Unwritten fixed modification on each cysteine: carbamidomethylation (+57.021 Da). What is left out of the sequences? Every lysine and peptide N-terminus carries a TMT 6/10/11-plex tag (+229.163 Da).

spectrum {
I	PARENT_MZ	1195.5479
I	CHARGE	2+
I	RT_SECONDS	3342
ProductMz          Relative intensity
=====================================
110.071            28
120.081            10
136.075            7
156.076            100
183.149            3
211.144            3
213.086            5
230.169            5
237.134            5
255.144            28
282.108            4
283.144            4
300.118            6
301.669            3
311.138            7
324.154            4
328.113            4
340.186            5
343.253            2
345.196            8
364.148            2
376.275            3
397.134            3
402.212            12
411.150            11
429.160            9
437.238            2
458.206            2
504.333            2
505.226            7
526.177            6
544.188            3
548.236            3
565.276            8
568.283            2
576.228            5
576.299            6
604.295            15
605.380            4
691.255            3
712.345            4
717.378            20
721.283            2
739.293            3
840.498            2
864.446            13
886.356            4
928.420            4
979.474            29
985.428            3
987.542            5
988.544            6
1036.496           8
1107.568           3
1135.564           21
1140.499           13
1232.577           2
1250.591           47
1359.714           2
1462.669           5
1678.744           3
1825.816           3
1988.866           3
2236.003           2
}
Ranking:
- DCVLFDGVDPDSEFYFVH | very strong
Modified residues: only the fixed ones
Monoisotopic mass: 2389.0776 Da
Intensity explained: 84%
Protein's organism: Oceanidesulfovibrio marinus
Observed mass: 2389.081 Da
Termini: one end was not made by the enzyme
Ion assignments: Imm-H (110.071); Imm-F (120.081); Imm-Y (136.075); y1 (156.076); int DP (213.086); tag ion (230.169); y2-H2O (237.134); y2 (255.144); int PDS-H2O (282.108); int FY-CO (283.144); int PDS (300.118); int FY (311.138); int DPD (328.113); b1 (345.196); int SEF (364.148); y3 (402.212); int PDSE (429.160); int FYF (458.206); b2 (505.226); y4 (565.276); int PDSEF (576.228); a3 (576.299); b3 (604.295); y5 (712.345); b4 (717.378); int PDSEFY (739.293); b5 (864.446); y7 (928.420); b6 (979.474); b7 (1036.496); a8 (1107.568); b8 (1135.564); y9 (1140.499); b9-H2O (1232.577); b9 (1250.591); b11 (1462.669); b13 (1678.744); b14 (1825.816); b15 (1988.866)

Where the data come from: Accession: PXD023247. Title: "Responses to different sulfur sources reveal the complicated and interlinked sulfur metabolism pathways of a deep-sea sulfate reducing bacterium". Sampled organism(s): Oceanidesulfovibrio marinus. A sulfate-reducing bacterium isolated from deep-sea cold seep sediment was grown in sulfate-reducing medium with different added sulfur sources (sulfate, thiosulfate, sulfite, sulfide) or incubated in situ at a cold seep versus the laboratory, and its proteome was compared by TMT-labelled quantitative proteomics. The runs are high-pH reverse-phase fractions of a pooled TMT-labelled peptide mixture. The sample: run type: fraction series; strain: CS1; material: cells. The peptides result from digestion with trypsin. Instrument: Q Exactive Plus (fragmentation by HCD).